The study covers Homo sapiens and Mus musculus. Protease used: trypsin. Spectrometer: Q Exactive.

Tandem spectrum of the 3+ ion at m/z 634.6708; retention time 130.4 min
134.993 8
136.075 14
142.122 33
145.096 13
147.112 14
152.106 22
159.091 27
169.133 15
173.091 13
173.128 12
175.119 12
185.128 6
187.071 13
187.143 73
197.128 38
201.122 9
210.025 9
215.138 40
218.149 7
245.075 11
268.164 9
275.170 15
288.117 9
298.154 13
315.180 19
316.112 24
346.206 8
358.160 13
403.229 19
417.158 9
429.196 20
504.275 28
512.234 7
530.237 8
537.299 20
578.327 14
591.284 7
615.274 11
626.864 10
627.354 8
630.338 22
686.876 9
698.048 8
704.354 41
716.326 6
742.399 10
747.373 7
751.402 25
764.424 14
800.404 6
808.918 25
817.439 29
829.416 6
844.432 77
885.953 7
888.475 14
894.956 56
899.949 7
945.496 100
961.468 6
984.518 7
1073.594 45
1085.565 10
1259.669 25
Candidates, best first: {"LTADELWKGALAETGAGAK": "99%"}
Modified residues: none
Molecular formula: C84H136N22O28
Monoisotopic mass: 1900.9894 Da
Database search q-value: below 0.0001
Organism: Homo sapiens
Stretches of unproven order: A12-E13
Identified fragments: 147.112 y1 +K; 218.149 y2 +A; 275.170 y3 +G; 346.206 y4 +A; 403.229 y5 +G; 504.275 y6 +T; 704.354 y8 +AE; 817.439 y9 +L; 888.475 y10 +A; 945.496 y11 +G; 1073.594 y12 +K; 537.299 y12++; 1259.669 y13 +W; 630.338 y13++; 686.876 y14++ +L; 751.402 y15++ +E; 808.918 y16++ +D; 844.432 y17++ +A; 894.956 y18++ +T; 215.138 b2 +LT; 1085.565 b10; 201.122 y2-NH3; 800.404 y9-NH3; 742.399 y15-H2O++; 885.953 y18-H2O++; 197.128 b2-H2O; 268.164 b3-H2O; 512.234 b5-H2O; 187.143 a2; 145.096 internal-TA-CO; 173.091 internal-TA; 185.128 internal-AL; 187.071 internal-AD; 245.075 internal-DE; 288.117 internal-TAD; 315.180 internal-WK; 316.112 internal-ADE; 358.160 internal-DEL; 417.158 internal-TADE; 429.196 internal-ADEL; 159.091 imm(W)